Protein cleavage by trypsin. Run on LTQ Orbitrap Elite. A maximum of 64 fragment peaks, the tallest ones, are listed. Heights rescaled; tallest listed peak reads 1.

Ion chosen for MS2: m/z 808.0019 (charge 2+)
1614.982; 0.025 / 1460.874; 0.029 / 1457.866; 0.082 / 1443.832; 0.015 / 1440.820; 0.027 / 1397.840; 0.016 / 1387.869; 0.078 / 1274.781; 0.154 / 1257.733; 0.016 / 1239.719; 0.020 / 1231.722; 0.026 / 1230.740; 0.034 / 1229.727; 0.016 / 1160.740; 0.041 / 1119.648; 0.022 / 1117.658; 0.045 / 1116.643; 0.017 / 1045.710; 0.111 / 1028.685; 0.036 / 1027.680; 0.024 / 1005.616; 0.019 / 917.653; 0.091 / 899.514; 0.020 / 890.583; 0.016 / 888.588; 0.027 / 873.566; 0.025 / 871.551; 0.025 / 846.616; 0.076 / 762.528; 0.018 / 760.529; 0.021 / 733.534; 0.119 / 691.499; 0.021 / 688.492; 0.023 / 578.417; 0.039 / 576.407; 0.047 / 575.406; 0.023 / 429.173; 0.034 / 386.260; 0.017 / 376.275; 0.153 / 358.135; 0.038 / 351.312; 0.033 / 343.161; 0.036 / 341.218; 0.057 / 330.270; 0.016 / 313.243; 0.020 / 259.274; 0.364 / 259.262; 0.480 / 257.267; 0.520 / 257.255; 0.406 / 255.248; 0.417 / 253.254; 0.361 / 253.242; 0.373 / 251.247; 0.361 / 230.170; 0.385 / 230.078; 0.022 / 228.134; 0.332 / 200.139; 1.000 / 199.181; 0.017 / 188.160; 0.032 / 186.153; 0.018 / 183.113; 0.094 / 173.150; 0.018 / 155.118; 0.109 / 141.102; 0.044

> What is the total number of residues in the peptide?
Peptide length = 10 residues.

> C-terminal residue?
It is lysine (K).

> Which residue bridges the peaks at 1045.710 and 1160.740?
Peak-to-peak difference 115.030; matches aspartate (D), residue mass 115.027.

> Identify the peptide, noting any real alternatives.
- NIINDQALK[TMT6plex]K[TMT6plex] [high]

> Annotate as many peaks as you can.
200.139 a2, 228.134 b2, 230.170 whole tag, 341.218 b3, 343.161 int IND, 358.135 int NDQ, 376.275 y1, 429.173 int NDQA, 733.534 y2, 846.616 y3, 917.653 y4, 1028.685 y5-17, 1045.710 y5, 1160.740 y6, 1239.719 b9, 1274.781 y7, 1387.869 y8

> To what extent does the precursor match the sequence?
The theoretical m/z is 808.0008, which gives an error of +1.4 ppm.